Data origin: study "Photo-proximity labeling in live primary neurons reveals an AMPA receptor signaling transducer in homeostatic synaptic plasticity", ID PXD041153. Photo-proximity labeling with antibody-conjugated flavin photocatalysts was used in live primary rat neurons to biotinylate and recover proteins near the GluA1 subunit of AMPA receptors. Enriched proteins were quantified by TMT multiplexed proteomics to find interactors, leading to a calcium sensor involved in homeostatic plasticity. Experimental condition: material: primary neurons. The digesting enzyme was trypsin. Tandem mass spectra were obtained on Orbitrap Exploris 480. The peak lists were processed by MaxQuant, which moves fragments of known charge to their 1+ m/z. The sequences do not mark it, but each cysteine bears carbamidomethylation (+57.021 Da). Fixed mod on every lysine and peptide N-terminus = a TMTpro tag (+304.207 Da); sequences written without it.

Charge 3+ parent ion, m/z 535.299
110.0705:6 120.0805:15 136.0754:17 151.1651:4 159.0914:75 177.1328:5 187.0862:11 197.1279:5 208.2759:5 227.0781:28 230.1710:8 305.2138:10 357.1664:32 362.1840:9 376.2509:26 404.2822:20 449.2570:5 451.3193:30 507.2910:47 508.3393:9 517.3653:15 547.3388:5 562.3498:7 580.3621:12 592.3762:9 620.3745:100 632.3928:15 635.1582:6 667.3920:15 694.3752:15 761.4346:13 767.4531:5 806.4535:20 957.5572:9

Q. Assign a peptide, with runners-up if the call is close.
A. {"AMLWMSEK": "99%"}

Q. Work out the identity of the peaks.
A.
159.0914 → immonium W
305.2138 → whole tag
376.2509 → b1
451.3193 → y1
507.2910 → b2
562.3498 → y2-H2O
580.3621 → y2
592.3762 → a3
620.3745 → b3
667.3920 → y3
806.4535 → b4

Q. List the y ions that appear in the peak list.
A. y1, y2 and y3.